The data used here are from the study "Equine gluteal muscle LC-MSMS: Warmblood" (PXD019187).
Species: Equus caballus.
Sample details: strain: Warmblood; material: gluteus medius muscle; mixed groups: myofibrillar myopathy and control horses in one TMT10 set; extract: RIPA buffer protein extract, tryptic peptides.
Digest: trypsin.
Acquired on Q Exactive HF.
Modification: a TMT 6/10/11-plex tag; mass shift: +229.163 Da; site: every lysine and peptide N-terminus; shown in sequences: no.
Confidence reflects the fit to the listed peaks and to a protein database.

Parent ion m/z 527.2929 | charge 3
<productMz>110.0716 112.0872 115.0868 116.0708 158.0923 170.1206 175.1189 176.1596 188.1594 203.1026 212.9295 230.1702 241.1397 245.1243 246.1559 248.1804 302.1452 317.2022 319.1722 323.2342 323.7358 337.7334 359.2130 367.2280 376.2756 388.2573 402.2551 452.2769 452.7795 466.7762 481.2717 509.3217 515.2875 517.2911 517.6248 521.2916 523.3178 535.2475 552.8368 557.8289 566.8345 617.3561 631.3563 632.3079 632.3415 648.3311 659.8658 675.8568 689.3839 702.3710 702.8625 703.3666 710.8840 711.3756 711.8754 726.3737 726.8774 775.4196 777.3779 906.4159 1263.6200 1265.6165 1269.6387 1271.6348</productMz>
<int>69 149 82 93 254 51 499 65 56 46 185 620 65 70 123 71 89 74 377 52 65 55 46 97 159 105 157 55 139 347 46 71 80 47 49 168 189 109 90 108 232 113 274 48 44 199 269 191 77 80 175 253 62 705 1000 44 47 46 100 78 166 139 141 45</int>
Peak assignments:
112.0872 imm. R-NH3
158.0923 y1-NH3
175.1189 y1
230.1702 intact tag
245.1243 y2-NH3
302.1452 y3-NH3
317.2022 b1
319.1722 y3
337.7334 b2^2
402.2551 b3^2
466.7762 b4^2
521.2916 p-H2O^3
523.3178 b5^2
535.2475 y5
557.8289 b6-H2O^2
566.8345 b6^2
631.3563 b7^2
632.3415 y9^2
648.3311 y6
659.8658 b8^2
777.3779 y7
906.4159 y8
Best candidate: SKEELSEGSR [99%]
Modifications: only the fixed ones; Elemental formula: C60[13C]8H116N16[15N]2O24; Error: -3.2 ppm; Backbone bonds with an ion: 9 of 9; Source protein: Trimeric intracellular cation channel type A (TMEM38A, F6RXY9); Location: 281-290; Measured neutral mass: 1578.857 Da